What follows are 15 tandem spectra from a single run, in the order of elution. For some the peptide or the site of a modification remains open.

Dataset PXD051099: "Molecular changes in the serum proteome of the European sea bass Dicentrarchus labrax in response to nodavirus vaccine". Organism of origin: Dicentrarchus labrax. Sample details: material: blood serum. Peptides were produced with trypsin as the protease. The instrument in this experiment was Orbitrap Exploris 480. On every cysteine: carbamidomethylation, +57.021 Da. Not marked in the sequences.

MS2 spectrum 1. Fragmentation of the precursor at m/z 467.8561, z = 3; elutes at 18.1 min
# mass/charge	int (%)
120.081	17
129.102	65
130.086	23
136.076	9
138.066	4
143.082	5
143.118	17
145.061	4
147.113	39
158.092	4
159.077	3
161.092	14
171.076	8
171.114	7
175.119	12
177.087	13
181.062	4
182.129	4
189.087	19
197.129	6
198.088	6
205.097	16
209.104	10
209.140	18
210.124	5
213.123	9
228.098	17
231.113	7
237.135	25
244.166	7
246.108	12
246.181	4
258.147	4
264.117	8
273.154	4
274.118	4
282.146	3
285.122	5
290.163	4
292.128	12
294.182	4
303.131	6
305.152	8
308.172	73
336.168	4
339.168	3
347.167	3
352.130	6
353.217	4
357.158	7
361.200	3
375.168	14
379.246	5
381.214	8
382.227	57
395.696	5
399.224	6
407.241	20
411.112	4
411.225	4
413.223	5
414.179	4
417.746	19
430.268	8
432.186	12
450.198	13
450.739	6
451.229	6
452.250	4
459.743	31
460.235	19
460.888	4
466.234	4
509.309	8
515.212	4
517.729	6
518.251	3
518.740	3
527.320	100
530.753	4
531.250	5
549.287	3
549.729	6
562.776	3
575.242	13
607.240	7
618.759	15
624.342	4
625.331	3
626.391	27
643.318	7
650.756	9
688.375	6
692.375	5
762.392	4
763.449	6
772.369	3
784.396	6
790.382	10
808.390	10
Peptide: TSDNMEDM[+15.9949]RMR
How sure: 55%
Could also be: TSDNMEDMRM[+15.9949]R - 25%; TSDNM[+15.9949]EDMRMR - 5%
Localization is not certain.
Organism: Dicentrarchus labrax
Fragment ions, assuming the first:
189.087: b2
618.759: y10-CH4SO^2
161.092: a2
575.242: y9-CH4SO^2
175.119: y1
650.756: y10^2
305.152: y4^2
171.076: b2-H2O
607.240: y9^2
517.729: y8-CH4SO^2
549.729: y8^2
273.154: y4-CH4SO^2
158.092: y1-NH3

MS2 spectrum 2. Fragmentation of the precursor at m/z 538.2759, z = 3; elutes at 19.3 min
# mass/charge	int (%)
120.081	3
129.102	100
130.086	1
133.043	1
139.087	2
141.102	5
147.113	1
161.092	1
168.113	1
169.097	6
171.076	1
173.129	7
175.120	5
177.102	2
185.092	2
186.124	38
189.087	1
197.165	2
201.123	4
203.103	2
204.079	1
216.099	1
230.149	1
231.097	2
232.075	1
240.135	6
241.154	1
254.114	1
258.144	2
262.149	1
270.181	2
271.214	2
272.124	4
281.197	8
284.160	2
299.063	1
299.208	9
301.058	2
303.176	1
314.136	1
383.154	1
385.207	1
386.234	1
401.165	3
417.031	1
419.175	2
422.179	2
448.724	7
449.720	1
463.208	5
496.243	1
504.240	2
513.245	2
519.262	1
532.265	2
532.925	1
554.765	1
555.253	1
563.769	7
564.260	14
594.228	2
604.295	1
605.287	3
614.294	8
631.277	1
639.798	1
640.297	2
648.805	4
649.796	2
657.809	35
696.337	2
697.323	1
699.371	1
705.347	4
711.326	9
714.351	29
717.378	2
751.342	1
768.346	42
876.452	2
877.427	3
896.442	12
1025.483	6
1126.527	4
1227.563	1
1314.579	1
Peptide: GKISTTEKGFTCQR
How sure: 99%
Organism: Dicentrarchus labrax
Fragment ions:
768.346: y6
186.124: b2
657.809: y11^2
714.351: y12^2
564.260: y4
896.442: y7
299.208: b3
711.326: y5
614.294: y10^2
281.197: b3-H2O
448.724: y7^2
173.129: IS-CO internal
563.769: y9^2
169.097: b2-NH3
1025.483: y8
240.135: EK-H2O internal
175.120: y1
463.208: y3
141.102: b3-H2O^2
648.805: y11-H2O^2
705.347: y12-H2O^2
1126.527: y9
201.123: IS internal
120.081: imm. F
605.287: y10-H2O^2
513.245: y8^2
419.175: STTE internal
717.378: b7
271.214: a3
185.092: TT-H2O internal
203.103: TT internal
504.240: y8-H2O^2
231.097: TE internal
258.144: EK internal
189.087: ST internal
161.092: ST-CO internal
168.113: b2-H2O
554.765: y9-H2O^2
133.043: imm. C(cam)
171.076: ST-H2O internal
699.371: b7-H2O
303.176: y2
230.149: EK-CO internal
555.253: y9-NH3^2

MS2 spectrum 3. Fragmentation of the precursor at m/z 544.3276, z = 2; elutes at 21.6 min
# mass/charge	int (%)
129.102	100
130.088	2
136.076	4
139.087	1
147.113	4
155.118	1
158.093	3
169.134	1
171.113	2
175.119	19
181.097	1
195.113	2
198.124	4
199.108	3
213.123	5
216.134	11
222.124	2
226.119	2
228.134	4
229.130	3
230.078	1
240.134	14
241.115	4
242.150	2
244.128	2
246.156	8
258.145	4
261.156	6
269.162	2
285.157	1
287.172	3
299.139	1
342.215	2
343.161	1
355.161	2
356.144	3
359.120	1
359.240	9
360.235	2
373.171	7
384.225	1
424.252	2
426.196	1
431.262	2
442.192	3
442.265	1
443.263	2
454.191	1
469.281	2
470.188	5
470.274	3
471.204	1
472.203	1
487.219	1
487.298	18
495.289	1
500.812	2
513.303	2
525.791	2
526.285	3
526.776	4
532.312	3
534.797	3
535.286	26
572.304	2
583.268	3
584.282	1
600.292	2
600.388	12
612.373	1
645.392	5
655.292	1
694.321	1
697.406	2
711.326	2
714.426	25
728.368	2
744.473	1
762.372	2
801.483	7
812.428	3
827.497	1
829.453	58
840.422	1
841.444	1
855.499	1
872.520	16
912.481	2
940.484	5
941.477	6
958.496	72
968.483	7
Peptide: SKAGVLTAVNK
How sure: 90%
Organism: Dicentrarchus labrax
Fragment ions:
129.102: y1-H2O
872.520: y9
216.134: b2
801.483: y8
261.156: y2
645.392: y6
258.145: y5-NH3^2
198.124: b2-H2O
147.113: y1
287.172: b3
532.312: y5
199.108: b2-NH3
269.162: b3-H2O
342.215: y3-H2O
431.262: y4
443.263: b5
500.812: y10^2
244.128: y2-NH3
130.088: y1-NH3
855.499: y9-NH3
827.497: b9

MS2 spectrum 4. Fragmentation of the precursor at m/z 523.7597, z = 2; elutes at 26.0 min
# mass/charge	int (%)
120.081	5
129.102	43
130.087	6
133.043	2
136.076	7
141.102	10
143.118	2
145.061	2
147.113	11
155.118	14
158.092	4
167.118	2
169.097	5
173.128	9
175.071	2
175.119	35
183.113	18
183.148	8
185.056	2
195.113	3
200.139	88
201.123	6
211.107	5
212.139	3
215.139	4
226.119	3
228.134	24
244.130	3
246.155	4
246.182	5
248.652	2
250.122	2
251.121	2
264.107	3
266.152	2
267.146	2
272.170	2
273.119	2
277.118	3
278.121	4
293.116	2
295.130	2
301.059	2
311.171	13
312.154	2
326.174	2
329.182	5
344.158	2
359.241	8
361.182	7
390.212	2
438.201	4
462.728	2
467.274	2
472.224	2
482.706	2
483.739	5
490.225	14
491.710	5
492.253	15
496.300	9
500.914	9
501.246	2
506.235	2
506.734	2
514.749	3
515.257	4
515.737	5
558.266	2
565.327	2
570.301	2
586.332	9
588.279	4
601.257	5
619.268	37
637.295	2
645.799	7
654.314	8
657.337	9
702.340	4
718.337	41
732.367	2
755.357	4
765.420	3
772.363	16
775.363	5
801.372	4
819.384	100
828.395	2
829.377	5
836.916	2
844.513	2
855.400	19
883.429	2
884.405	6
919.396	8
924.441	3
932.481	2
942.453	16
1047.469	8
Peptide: NLTVEEADR
How sure: 99%
Fragment ions:
819.384: y7
200.139: a2
718.337: y6
619.268: y5
175.119: y1
228.134: b2
183.113: TV-H2O internal
490.225: y4
311.171: b3-H2O
173.128: TV-CO internal
361.182: y3
201.123: TV internal
329.182: b3
601.257: y5-H2O
211.107: b2-NH3
801.372: y7-H2O
158.092: y1-NH3
215.139: LT internal
514.749: prec-H2O^2
312.154: b3-NH3
273.119: y2-NH3
344.158: y3-NH3

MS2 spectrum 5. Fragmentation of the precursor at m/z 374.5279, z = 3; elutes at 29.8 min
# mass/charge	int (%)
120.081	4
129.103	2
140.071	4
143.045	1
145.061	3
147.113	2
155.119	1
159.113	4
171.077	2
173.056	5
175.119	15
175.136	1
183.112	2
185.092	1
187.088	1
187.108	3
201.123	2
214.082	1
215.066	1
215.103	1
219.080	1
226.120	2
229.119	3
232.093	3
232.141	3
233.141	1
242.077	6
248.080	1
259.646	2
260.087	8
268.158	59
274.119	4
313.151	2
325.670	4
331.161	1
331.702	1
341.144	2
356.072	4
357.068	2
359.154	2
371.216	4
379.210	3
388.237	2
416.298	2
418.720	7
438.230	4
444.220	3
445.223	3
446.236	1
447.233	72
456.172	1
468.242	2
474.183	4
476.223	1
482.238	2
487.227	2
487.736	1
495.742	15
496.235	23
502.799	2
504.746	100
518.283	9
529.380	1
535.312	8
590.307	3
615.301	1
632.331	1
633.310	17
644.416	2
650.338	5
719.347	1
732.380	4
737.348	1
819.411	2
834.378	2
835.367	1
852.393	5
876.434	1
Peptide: LDGSVDFGRR
How sure: 99%
Organism: Dicentrarchus labrax
Fragment ions:
504.746: y9^2
447.233: y8^2
268.158: y4^2
496.235: y9-NH3^2
633.310: y5-NH3
175.119: y1
495.742: y9-H2O^2
518.283: y4-NH3
260.087: DGS internal
535.312: y4
418.720: y7^2
242.077: DGS-H2O internal
650.338: y5
173.056: DG internal
120.081: imm. F
159.113: SV-CO internal
325.670: y5^2
371.216: y3-NH3
732.380: y6-NH3
438.230: y8-H2O^2
229.119: b2
145.061: GS internal
187.108: SV internal
388.237: y3
201.123: a2
819.411: y7-NH3
359.154: DGSV internal
259.646: y4-NH3^2
632.331: y5-H2O
876.434: y8-NH3
476.223: DFGR internal
215.103: VD internal

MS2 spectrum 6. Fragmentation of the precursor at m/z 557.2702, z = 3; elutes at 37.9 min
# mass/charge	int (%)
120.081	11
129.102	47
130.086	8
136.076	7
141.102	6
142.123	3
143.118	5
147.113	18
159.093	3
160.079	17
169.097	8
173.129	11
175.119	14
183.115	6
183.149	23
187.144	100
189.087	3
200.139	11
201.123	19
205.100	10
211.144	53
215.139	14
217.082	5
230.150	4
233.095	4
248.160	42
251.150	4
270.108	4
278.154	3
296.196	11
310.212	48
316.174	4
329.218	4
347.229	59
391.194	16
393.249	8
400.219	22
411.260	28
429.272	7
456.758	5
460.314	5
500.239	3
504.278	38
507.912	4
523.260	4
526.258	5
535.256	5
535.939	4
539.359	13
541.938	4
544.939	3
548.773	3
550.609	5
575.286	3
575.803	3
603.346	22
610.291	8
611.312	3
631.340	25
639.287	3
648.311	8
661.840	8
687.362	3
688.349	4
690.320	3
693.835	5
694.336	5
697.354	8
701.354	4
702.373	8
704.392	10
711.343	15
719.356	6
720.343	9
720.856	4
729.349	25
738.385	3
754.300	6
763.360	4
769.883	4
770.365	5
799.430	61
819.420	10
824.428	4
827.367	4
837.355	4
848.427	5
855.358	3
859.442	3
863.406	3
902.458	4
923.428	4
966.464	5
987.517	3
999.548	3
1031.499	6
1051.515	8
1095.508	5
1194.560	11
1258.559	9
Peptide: MTDTAVKQM[+15.9949]IEQMK
How sure: 90%
Organism: Dicentrarchus labrax
Fragment ions:
129.102: y1-H2O
729.349: b7-H2O
147.113: y1
205.100: a2
1051.515: y8
130.086: y1-NH3
661.840: y11^2
719.356: y12^2
535.256: y4
526.258: y8^2
233.095: b2
535.939: prec-CH4SO^3
923.428: y7
769.883: y13^2
278.154: y2
611.312: y10^2
687.362: y12-CH4SO^2
575.803: y9^2
Likely interfering peptide: TIAKYEM[+15.9949]DTVLSER (3+), giving y1 175.119, b2 215.139, y3 391.194, y4 504.278, y5 603.346, y6 704.392, y7 819.420, y10 1258.559

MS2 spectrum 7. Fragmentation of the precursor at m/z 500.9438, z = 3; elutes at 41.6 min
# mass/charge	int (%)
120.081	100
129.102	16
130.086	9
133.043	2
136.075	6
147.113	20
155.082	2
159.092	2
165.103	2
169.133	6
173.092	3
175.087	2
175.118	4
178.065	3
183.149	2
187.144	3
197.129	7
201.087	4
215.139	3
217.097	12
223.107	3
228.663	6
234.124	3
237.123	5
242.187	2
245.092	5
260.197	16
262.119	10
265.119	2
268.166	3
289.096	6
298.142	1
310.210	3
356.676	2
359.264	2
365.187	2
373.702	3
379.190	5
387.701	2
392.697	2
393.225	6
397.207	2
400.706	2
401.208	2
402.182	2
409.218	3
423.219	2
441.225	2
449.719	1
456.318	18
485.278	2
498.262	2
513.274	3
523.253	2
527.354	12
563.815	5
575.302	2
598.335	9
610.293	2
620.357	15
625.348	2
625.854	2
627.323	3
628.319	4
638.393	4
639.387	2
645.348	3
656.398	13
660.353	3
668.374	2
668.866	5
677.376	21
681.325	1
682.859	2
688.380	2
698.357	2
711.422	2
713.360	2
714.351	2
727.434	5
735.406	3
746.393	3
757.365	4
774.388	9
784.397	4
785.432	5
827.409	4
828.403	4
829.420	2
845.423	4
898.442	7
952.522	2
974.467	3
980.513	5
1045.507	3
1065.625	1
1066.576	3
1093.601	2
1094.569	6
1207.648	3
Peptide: FNIRNEAEAPVIK
How sure: 99%
Organism: Dicentrarchus labrax
Fragment ions:
120.081: imm. F
677.376: y12^2
147.113: y1
456.318: y4
129.102: y1-H2O
260.197: y2
620.357: y11^2
656.398: y6
527.354: y5
262.119: b2
774.388: b6
130.086: y1-NH3
197.129: PV internal
228.663: y4^2
169.133: PV-CO internal
563.815: y10^2
727.434: y7
245.092: b2-NH3
845.423: b7
628.319: b5-NH3
757.365: b6-NH3
828.403: b7-NH3
827.409: b7-H2O
638.393: y6-H2O
201.087: EA internal
974.467: b8
645.348: b5
310.210: PVI internal
234.124: a2
513.274: IRNE internal
173.092: EA-CO internal
746.393: a6
268.166: APV internal
1045.507: b9
359.264: y3
242.187: y2-H2O
668.374: y12-H2O^2
397.207: EAPV internal
387.701: b6^2
523.253: b9^2
423.219: b7^2
298.142: EAP internal

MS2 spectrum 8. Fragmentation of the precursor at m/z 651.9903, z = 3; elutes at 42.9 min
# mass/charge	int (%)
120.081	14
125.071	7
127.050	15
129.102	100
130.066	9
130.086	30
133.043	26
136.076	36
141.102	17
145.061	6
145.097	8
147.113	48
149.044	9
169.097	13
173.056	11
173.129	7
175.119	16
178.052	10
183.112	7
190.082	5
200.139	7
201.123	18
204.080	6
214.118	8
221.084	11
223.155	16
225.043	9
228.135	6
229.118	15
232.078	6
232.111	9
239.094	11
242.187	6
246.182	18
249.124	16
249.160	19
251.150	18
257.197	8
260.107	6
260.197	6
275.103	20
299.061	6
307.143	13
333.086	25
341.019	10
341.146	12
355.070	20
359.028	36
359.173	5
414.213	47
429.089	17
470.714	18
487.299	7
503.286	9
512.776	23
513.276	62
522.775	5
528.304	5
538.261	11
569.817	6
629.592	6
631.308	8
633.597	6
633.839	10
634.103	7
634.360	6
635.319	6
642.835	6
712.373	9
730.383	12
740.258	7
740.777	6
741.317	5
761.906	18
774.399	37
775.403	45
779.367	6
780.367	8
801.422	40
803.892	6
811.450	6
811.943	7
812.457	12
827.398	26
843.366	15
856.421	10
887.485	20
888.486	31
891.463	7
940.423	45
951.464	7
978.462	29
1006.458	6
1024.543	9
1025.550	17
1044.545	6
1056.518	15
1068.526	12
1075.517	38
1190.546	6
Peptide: GDCVVNLKKPPFYECK
How sure: 99%
Fragment ions:
129.102: y1-H2O
147.113: y1
940.423: y7
136.076: imm. Y
130.086: y1-NH3
133.043: imm. C(cam)
333.086: b3
761.906: y12^2
470.714: y7^2
843.366: y6
120.081: imm. F
307.143: y2
1068.526: y8
173.056: b2
712.373: y11^2
891.463: y14^2
145.061: a2
811.450: y13^2
741.317: b7-NH3
359.173: CVV internal

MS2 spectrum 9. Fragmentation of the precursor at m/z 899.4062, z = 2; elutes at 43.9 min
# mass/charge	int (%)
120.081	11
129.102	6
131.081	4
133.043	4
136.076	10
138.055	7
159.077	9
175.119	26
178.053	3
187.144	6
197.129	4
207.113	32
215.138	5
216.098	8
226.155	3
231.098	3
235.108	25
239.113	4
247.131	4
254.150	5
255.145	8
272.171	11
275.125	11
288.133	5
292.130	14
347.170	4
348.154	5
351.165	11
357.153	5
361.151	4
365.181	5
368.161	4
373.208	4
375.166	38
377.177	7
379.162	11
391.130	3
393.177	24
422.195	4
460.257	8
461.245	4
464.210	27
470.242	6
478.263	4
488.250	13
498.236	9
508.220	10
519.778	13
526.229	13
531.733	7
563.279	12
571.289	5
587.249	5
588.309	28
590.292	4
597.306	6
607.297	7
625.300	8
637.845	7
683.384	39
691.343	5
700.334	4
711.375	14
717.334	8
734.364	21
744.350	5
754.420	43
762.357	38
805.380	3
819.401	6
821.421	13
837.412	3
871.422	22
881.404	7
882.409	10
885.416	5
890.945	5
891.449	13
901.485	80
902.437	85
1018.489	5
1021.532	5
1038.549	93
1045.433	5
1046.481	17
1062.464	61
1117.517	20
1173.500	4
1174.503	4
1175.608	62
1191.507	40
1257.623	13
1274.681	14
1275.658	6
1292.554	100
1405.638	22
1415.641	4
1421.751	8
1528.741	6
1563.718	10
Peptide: SFGTITECPNQVSSDR
How sure: 99%
Organism: Dicentrarchus labrax
Fragment ions:
1292.554: y11
902.437: y8
1062.464: y9
1191.507: y10
375.166: b4-H2O
207.113: a2
464.210: y4
175.119: y1
235.108: b2
393.177: b4
1405.638: y12
292.130: b3
488.250: b5-H2O
563.279: y5
120.081: imm. F
1563.718: y14
377.177: y3
531.733: y9^2
587.249: y10-H2O^2
1045.433: y9-NH3
691.343: y6
365.181: a4
1174.503: y10-H2O 13C
133.043: imm. C(cam)
1173.500: y10-H2O
373.208: GTIT internal
805.380: y7
391.130: TEC internal

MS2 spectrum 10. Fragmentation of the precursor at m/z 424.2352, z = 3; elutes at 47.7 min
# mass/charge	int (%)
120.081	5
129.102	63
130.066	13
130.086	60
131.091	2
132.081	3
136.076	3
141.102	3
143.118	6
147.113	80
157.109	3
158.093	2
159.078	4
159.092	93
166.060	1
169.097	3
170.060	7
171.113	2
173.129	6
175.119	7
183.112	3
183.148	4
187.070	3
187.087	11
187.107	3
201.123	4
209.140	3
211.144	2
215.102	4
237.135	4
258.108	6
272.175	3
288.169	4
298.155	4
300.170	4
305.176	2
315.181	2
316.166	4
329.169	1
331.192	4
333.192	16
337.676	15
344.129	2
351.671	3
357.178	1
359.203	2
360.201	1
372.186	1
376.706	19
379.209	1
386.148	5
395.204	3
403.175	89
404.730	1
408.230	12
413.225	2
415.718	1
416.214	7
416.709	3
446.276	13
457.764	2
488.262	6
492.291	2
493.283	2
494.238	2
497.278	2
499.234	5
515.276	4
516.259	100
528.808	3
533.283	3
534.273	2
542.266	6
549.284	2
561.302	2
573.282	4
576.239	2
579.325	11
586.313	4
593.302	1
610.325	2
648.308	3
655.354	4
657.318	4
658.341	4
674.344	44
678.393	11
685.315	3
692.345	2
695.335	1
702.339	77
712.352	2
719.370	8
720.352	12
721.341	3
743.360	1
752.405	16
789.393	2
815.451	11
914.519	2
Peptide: VDAAVHVSFIGR
How sure: 90%
Organism: Dicentrarchus labrax
Fragment ions:
408.230: y7^2
678.393: y6
579.325: y5
815.451: y7
175.119: y1
120.081: imm. F
586.313: y11^2
215.102: b2
187.107: a2
157.109: y1-H2O
492.291: y4
914.519: y8
493.283: y9^2
457.764: y8^2
158.093: y1-NH3
357.178: b4
593.302: b6

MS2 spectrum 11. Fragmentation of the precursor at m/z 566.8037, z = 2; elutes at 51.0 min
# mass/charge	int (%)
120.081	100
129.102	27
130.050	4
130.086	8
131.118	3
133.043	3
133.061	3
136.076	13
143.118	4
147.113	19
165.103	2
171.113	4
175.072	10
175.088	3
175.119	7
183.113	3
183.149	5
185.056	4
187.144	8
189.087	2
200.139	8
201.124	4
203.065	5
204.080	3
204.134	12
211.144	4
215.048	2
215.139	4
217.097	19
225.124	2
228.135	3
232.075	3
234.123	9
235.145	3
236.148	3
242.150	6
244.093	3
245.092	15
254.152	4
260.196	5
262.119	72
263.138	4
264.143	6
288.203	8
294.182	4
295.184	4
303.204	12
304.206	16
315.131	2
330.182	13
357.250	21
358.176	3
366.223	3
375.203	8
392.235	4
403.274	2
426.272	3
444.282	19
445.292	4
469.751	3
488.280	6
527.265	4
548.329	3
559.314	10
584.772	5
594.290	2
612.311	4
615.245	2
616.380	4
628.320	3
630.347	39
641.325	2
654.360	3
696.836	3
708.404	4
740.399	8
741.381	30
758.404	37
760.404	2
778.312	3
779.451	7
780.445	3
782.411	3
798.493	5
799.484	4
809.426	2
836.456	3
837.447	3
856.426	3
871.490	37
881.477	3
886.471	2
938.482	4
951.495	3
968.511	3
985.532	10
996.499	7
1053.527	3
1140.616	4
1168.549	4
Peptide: FNIQADSPIK
How sure: 99%
Organism: Dicentrarchus labrax
Fragment ions:
120.081: imm. F
262.119: b2
630.347: y6
871.490: y8
758.404: y7
741.381: y7-NH3
129.102: y1-H2O
357.250: y3
147.113: y1
444.282: y4
245.092: b2-NH3
559.314: y5
175.072: DS-CO internal
985.532: y9
234.123: a2
200.139: NI-CO internal
740.399: y7-H2O
130.086: y1-NH3
375.203: b3
242.150: IQ internal
260.196: y2
183.149: PI-CO internal
203.065: DS internal
185.056: DS-H2O internal
211.144: PI internal
358.176: b3-NH3
228.135: NI internal
968.511: y9-NH3
426.272: y4-H2O
315.131: QAD internal

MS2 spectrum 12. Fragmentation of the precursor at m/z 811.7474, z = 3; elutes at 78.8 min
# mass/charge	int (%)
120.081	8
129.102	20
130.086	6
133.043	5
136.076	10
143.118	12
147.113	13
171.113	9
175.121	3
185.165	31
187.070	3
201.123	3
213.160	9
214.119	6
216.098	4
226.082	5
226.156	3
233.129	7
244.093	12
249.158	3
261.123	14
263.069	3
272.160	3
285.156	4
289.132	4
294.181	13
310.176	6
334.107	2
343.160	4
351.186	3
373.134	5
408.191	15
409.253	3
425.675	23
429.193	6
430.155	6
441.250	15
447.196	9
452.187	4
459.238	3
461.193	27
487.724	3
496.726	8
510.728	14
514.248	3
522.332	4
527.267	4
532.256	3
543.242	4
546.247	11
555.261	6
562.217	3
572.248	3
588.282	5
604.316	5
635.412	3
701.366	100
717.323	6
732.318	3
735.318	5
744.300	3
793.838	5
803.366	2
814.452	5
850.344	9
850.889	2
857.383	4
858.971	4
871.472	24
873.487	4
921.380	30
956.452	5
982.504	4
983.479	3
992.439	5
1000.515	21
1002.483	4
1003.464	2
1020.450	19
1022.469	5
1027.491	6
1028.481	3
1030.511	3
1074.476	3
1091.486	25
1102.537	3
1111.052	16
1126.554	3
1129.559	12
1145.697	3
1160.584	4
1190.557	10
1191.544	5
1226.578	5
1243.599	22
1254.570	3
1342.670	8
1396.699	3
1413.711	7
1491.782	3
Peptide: IVGGTECPKGECPWQVLLVYK
How sure: 90%
Organism: Dicentrarchus labrax
Fragment ions:
185.165: a2
129.102: y1-H2O
1111.052: y19^2
147.113: y1
136.076: imm. Y
213.160: b2
130.086: y1-NH3
310.176: y2
717.323: b7
956.452: b17^2
133.043: imm. C(cam)
1160.584: y20^2
858.971: y14^2
522.332: y4
1102.537: y19-NH3^2
1491.782: y12
635.412: y5
Likely interfering peptide: CKGLEM[+15.9949]DAVAVNEEGIPYFFK (3+), giving b2 289.132, y2 294.181, y3 441.250, b4 459.238, b5 588.282, y4 604.316, y5 701.366, b6 735.318, y6 814.452, b7 850.344, y7 871.472, b8 921.380, y8 1000.515, b9 1020.450, b10 1091.486, y9 1129.559, b11 1190.557, y10 1243.599, y11 1342.670, y12 1413.711

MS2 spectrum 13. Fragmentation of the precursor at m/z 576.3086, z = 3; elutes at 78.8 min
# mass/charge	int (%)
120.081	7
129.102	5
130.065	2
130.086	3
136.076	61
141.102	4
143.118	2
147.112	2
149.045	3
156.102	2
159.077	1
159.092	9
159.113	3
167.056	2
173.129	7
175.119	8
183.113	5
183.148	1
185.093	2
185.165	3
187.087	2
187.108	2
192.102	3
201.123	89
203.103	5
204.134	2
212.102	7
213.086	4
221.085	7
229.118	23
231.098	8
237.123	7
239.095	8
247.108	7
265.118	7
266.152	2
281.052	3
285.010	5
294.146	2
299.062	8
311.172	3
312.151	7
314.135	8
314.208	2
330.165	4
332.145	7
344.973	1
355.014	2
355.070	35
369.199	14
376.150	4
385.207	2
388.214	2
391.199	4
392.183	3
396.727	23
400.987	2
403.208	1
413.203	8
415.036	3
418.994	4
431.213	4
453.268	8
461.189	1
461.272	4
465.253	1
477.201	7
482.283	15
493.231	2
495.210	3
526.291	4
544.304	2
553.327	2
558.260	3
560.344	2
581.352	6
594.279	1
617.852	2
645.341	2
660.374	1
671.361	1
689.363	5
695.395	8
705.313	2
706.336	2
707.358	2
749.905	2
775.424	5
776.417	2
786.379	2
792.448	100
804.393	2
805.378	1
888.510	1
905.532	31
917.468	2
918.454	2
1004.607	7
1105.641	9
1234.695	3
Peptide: DLYTETVLPNVLGHR
How sure: 99%
Organism: Dicentrarchus labrax
Fragment ions:
792.448: y7
201.123: a2
136.076: imm. Y
905.532: y8
396.727: y7^2
229.118: b2
482.283: y4
369.199: y3
1105.641: y10
175.119: y1
314.135: TET-H2O internal
231.098: TE internal
695.395: y6
453.268: y8^2
237.123: YT-CO internal
332.145: TET internal
265.118: YT internal
212.102: PN internal
1004.607: y9
247.108: YT-H2O internal
581.352: y5
775.424: y7-NH3
203.103: TE-CO internal
330.165: ETV internal
431.213: TETV internal
213.086: TE-H2O internal
311.172: PNV internal
392.183: b3
495.210: YTET internal
1234.695: y11
553.327: y10^2
917.468: b8-H2O
705.313: b6-H2O
314.208: TVL internal
617.852: y11^2
388.214: y7-NH3^2
749.905: y13^2
493.231: b4
465.253: y4-NH3
888.510: y8-NH3

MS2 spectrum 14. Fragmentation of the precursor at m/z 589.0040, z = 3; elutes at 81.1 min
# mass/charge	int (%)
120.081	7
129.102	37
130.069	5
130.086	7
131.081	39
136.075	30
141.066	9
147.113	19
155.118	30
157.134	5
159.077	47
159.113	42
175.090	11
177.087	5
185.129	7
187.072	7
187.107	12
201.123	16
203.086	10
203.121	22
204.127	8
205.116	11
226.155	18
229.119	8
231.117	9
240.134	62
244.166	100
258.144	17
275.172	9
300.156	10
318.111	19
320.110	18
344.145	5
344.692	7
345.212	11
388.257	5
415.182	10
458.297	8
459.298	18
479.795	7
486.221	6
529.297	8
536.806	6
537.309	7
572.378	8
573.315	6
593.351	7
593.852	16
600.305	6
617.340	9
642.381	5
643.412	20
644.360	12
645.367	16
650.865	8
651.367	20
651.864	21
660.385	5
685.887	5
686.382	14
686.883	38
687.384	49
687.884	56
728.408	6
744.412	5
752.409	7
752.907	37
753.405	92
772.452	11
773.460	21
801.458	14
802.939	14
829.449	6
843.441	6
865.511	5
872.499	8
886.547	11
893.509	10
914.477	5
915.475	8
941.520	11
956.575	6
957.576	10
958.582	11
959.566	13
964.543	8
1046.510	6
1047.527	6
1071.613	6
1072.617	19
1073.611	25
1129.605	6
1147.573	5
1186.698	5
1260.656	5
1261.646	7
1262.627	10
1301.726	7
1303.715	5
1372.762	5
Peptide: RPYTVAIASYALALAGK
How sure: 90%
Organism: Dicentrarchus labrax
Fragment ions:
129.102: y1-H2O
136.075: imm. Y
643.412: y7
147.113: y1
459.298: y5
258.144: y3-NH3
801.458: b7
187.107: y2-NH3
941.520: b9-H2O
893.509: y9
617.340: b5
275.172: y3
964.543: y10
872.499: b8
572.378: y6
344.692: b6^2
130.086: y1-NH3
388.257: y4

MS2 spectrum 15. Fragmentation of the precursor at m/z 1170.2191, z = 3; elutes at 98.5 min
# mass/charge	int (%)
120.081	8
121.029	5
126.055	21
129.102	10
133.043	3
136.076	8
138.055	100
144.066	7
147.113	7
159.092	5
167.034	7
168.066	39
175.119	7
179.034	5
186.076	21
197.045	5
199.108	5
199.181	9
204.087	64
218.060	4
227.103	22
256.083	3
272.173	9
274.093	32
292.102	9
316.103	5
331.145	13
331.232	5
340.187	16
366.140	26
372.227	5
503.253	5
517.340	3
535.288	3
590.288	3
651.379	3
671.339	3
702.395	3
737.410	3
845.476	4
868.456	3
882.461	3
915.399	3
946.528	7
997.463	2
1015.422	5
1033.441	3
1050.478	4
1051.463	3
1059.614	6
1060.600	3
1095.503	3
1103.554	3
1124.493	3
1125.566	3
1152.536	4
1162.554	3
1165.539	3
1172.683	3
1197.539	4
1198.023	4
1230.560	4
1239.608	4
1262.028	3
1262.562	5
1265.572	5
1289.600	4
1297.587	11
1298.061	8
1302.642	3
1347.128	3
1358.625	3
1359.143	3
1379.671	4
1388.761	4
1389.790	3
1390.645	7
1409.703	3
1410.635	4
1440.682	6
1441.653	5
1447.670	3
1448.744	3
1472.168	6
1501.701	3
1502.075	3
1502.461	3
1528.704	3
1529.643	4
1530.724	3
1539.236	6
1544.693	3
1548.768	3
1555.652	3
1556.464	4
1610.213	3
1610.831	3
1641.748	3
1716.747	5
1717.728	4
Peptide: LIPEIYSVAEFM[+15.9949]AAQLGDCSGDKDNTFMTLR
How sure: 90%
Organism: Dicentrarchus labrax
Fragment ions:
1297.587: y23^2
199.181: a2
120.081: imm. F
136.076: imm. Y
175.119: y1
1390.645: y25^2
1472.168: y26^2
372.227: y3-NH3
1265.572: y23-CH4SO^2
1716.747: y15
1197.539: y21^2
1050.478: y19^2
1125.566: y9
1262.028: y22^2
915.399: y16^2
882.461: y7
1528.704: y27^2
1544.693: y13
1358.625: y25-CH4SO^2
1347.128: y24^2
133.043: imm. C(cam)
1165.539: y21-CH4SO^2
1641.748: y29^2
1409.703: b12
997.463: y8